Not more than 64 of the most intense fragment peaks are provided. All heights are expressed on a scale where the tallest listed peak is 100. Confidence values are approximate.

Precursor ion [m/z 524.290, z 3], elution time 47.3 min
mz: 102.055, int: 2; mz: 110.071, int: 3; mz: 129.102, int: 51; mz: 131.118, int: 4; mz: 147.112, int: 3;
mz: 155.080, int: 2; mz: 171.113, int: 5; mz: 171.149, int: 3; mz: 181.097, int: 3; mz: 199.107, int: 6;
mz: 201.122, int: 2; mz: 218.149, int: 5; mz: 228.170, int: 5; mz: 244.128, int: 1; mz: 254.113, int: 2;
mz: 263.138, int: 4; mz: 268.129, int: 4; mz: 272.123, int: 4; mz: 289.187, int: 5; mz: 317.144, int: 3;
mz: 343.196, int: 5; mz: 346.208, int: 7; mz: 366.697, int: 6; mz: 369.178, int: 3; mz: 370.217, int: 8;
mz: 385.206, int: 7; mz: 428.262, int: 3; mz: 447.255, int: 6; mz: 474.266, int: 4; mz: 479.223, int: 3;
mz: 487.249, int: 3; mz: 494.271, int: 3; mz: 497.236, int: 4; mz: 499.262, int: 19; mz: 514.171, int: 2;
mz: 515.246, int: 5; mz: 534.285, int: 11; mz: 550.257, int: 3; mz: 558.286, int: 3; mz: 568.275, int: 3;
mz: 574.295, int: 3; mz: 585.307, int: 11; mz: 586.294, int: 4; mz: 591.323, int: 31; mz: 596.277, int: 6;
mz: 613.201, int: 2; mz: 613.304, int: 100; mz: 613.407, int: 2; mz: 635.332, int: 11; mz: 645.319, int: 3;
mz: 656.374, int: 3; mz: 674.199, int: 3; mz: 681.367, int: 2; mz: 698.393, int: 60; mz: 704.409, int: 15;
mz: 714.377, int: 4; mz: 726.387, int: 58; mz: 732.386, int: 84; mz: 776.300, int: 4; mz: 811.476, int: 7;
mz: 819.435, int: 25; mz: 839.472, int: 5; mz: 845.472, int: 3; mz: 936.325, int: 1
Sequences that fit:
1. RAAAENIIPTSTGAAK (very high)
Modified residues: none
Chemical formula: C66H115N21O23
Monoisotopic mass: 1569.8475 Da
Bonds covered: 12 of 15
Source protein: Glyceraldehyde-3-phosphate dehydrogenase 1 (gapA, P09124)
Protein positions: 199-214
Measured neutral mass: 1569.848 Da
Annotation:
mz: 102.055, int: 2 E immonium; mz: 110.071, int: 3 unassigned; mz: 129.102, int: 51 y1-H2O; mz: 131.118, int: 4 unassigned; mz: 147.112, int: 3 y1;
mz: 155.080, int: 2 unassigned; mz: 171.113, int: 5 internal PT-CO; mz: 171.149, int: 3 unassigned; mz: 181.097, int: 3 internal PT-H2O; mz: 199.107, int: 6 internal PT;
mz: 201.122, int: 2 y2-NH3; mz: 218.149, int: 5 y2; mz: 228.170, int: 5 unassigned; mz: 244.128, int: 1 unassigned; mz: 254.113, int: 2 internal AAE-H2O;
mz: 263.138, int: 4 unassigned; mz: 268.129, int: 4 unassigned; mz: 272.123, int: 4 internal AAE; mz: 289.187, int: 5 y3; mz: 317.144, int: 3 internal STGA;
mz: 343.196, int: 5 unassigned; mz: 346.208, int: 7 y4; mz: 366.697, int: 6 y8++; mz: 369.178, int: 3 unassigned; mz: 370.217, int: 8 b4;
mz: 385.206, int: 7 unassigned; mz: 428.262, int: 3 unassigned; mz: 447.255, int: 6 y5; mz: 474.266, int: 4 unassigned; mz: 479.223, int: 3 unassigned;
mz: 487.249, int: 3 unassigned; mz: 494.271, int: 3 unassigned; mz: 497.236, int: 4 unassigned; mz: 499.262, int: 19 b5; mz: 514.171, int: 2 unassigned;
mz: 515.246, int: 5 internal PTSTGA; mz: 534.285, int: 11 y6; mz: 550.257, int: 3 unassigned; mz: 558.286, int: 3 unassigned; mz: 568.275, int: 3 unassigned;
mz: 574.295, int: 3 unassigned; mz: 585.307, int: 11 a6; mz: 586.294, int: 4 unassigned; mz: 591.323, int: 31 unassigned; mz: 596.277, int: 6 b6-NH3;
mz: 613.201, int: 2 unassigned; mz: 613.304, int: 100 b6; mz: 613.407, int: 2 unassigned; mz: 635.332, int: 11 y7; mz: 645.319, int: 3 unassigned;
mz: 656.374, int: 3 unassigned; mz: 674.199, int: 3 unassigned; mz: 681.367, int: 2 unassigned; mz: 698.393, int: 60 a7; mz: 704.409, int: 15 unassigned;
mz: 714.377, int: 4 y8-H2O; mz: 726.387, int: 58 b7; mz: 732.386, int: 84 y8; mz: 776.300, int: 4 unassigned; mz: 811.476, int: 7 a8;
mz: 819.435, int: 25 unassigned; mz: 839.472, int: 5 b8; mz: 845.472, int: 3 y9; mz: 936.325, int: 1 unassigned

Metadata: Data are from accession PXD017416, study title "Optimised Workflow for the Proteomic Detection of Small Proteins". The sample is from Bacillus subtilis subsp. subtilis str. 168. Recorded for this sample: strain: 168 trp+; material: cells (intracellular proteins); extract: Lys-C digest; method: Q Exactive, HCD. The technique used to fragment the peptides was HCD.